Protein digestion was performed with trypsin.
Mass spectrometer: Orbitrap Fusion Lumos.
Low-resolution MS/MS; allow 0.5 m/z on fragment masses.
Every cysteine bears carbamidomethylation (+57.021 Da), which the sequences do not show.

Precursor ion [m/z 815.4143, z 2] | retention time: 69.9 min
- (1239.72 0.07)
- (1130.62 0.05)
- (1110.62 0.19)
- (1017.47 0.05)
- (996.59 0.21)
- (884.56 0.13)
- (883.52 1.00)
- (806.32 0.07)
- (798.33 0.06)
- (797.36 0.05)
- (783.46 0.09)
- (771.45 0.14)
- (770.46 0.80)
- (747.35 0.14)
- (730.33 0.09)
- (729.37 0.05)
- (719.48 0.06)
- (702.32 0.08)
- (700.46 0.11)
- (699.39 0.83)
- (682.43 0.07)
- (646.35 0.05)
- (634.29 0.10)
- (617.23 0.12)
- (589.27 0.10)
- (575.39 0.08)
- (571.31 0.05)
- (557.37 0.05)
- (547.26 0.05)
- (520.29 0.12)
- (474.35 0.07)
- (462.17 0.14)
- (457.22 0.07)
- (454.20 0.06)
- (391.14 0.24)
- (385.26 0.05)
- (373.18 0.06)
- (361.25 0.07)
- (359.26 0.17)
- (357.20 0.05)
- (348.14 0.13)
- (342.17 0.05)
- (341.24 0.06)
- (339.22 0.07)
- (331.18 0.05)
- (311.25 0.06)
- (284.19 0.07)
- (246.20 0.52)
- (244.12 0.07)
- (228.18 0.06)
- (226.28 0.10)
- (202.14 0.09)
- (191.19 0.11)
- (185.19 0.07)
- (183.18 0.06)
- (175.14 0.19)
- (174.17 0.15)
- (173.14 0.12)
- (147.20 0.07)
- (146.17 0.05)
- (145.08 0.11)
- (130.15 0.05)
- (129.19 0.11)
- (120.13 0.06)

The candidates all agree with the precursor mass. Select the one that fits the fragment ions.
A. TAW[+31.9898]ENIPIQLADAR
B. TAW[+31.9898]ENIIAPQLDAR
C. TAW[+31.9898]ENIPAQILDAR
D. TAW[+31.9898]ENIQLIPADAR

The answer is B.

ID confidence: high, 90%
Annotation:
  883.52 y8
  699.39 y6
  770.46 y7
  246.20 y2
  391.14 b3
  996.59 y9
  1110.62 y10
  175.14 y1
  747.35 b6
  771.45 y7 iso1
  884.56 y8 iso1
  173.14 b2
  617.23 b5-NH3
  520.29 b4
  700.46 y6 iso1
  145.08 a2
  634.29 b5
  730.33 b6-NH3
  361.25 y3
  457.22 y4-NH3
  682.43 y6-NH3
  1239.72 y11
  474.35 y4
  228.18 y2-H2O
  719.48 a6
  373.18 b3-H2O